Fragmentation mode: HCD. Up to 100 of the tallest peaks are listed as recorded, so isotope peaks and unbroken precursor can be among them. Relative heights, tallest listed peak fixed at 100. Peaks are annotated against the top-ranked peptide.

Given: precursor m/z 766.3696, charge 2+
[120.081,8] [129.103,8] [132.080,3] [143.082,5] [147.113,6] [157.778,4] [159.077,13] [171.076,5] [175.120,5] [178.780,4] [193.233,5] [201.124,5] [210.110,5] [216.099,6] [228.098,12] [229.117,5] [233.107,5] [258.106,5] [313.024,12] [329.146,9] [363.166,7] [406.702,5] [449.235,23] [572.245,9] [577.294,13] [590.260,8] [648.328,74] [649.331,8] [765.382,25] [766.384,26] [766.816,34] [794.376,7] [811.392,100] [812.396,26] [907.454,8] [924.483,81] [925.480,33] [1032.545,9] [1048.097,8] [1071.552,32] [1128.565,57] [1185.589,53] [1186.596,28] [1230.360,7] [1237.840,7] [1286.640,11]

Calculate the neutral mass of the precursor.
Result 1530.725 Da; calc: (m/z − 1.00728) × 2.

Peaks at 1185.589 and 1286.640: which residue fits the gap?
The gap amounts to 101.051; the matching residue is threonine (T) at residue mass 101.048.

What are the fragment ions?
147.113: y1; 449.235: y4; 577.294: y5; 648.328: y6; 811.392: y7; 924.483: y8; 1071.552: y9; 1128.565: y10; 1185.589: y11; 1286.640: y12; 159.077: b2; 129.103: y1-H2O; 794.376: y7-NH3; 907.454: y8-NH3; 228.098: b3-H2O; 329.146: b4-H2O; 590.260: b7-H2O; 216.099: int(TGG); 363.166: int(YAQ); 120.081: imm(F); 649.331: y6 13C; 812.396: y7 13C; 925.480: y8 13C; 1186.596: y11 13C

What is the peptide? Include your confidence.
ASSTGGFLYAQNSTK 0.90

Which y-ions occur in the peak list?
y1, y4, y5, y6, y7, y8, y9, y10, y11 and y12.